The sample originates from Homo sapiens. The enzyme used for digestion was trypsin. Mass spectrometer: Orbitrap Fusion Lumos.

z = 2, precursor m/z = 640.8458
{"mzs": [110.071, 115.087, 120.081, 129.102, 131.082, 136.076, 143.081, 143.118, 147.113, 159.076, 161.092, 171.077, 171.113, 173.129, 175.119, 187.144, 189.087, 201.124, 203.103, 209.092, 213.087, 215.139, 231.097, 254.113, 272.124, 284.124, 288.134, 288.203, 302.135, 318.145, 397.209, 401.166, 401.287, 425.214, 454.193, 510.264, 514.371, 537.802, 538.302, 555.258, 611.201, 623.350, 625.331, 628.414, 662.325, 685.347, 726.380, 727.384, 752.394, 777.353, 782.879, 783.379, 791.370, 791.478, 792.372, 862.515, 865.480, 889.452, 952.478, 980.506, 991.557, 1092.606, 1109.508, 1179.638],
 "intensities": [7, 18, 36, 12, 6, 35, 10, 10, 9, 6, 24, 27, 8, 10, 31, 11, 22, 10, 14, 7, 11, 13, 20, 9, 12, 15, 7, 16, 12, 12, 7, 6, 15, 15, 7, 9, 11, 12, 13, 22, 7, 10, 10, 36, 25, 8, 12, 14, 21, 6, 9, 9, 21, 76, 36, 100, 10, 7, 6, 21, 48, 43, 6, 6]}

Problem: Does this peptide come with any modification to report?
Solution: No modifications to list.

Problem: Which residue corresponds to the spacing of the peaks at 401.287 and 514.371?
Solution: A difference of 113.084 is observed; it matches leucine or isoleucine (L/I), residue mass 113.084.

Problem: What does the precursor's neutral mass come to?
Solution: 1279.677 Da, where the mass equals 2 times (m/z − 1.00728).

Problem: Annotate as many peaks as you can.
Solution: immonium Y at 136.076, a2 at 161.092, b2-H2O at 171.077, y1 at 175.119, b2 at 189.087, int(TE-CO) at 203.103, int(TE-H2O) at 213.087, int(TE) at 231.097, b3-H2O at 272.124, int(TEA-H2O) at 284.124, y2 at 288.203, int(TEA) at 302.135, b4-H2O at 401.166, y3 at 401.287, y4 at 514.371, y9-H2O^2 at 537.802, y9-H2O^2 M+1 at 538.302, y5 at 628.414, y6 at 791.478, y7 at 862.515, y8 at 991.557, y9 at 1092.606, y10 at 1179.638

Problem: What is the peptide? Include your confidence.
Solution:
- TSTEAYNLLLR | confident, 99%